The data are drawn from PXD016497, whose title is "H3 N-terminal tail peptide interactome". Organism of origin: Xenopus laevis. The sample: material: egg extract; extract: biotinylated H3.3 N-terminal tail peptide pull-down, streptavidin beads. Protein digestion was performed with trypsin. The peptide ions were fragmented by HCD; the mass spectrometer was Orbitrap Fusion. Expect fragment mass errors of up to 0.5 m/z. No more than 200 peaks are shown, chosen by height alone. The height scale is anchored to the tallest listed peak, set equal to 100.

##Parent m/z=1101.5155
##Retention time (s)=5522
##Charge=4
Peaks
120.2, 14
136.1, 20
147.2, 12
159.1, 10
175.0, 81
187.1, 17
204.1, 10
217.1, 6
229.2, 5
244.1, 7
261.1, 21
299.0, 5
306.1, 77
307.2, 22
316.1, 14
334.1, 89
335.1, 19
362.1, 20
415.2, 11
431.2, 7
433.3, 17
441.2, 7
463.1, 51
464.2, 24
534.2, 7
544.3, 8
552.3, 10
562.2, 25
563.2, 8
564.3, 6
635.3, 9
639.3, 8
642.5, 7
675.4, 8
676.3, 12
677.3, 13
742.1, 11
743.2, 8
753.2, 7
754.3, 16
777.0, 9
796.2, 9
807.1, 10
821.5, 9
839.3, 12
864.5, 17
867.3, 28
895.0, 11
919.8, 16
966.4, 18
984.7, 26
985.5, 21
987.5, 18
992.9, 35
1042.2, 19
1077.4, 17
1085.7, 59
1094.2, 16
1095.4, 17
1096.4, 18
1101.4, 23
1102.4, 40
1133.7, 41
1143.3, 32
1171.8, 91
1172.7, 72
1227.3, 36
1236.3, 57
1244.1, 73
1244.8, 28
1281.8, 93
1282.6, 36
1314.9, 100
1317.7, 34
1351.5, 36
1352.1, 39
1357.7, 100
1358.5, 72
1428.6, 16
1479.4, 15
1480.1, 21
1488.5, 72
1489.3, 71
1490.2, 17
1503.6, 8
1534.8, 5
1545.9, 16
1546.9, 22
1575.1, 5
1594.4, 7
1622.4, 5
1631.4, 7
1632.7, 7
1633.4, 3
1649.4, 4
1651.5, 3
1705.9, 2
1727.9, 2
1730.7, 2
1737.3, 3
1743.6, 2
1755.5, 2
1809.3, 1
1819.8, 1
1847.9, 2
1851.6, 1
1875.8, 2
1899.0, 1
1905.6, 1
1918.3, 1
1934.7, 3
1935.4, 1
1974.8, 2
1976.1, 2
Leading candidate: FWEVISDEHGIDPTGSYQGDSDLQLERINVYYNEATGGK [very strong]
Mods: none
Formula: C194H284N50O68
Calculated monoisotopic mass: 4402.0302 Da
Share of listed intensity explained: 36%
Cleavages seen: 17 of 38
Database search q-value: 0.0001
From protein: Tubulin beta chain (tubb4b.S, Q7ZY50)
Position in protein: 20-58
Species: Xenopus laevis
Neutral mass: 4402.033 Da
Fragment matches: y1 +K at 147.2; y2 +G at 204.1; y3 +G at 261.1; y4 +T at 362.1; y5 +A at 433.3; y5++ at 217.1; y7 +NE at 676.3; y8 +Y at 839.3; y17++ at 984.7; y18++ +D at 1042.2; y19++ +S at 1085.7; y21++ +GD at 1171.8; y27++ at 1488.5; y28++ +D at 1545.9; y37+++ at 1357.7; b2 +FW at 334.1; b3 +E at 463.1; b5 +VI at 675.4; b12 at 1428.6; b29++ at 1651.5; y2-NH3 at 187.1; y3-NH3 at 244.1; y5-H2O at 415.2; b2-H2O at 316.1; a2 at 306.1; a4 at 534.2; y6 or b4 at 562.2; b9 or y20++ at 1143.3; Imm-Y at 136.1; Imm-W at 159.1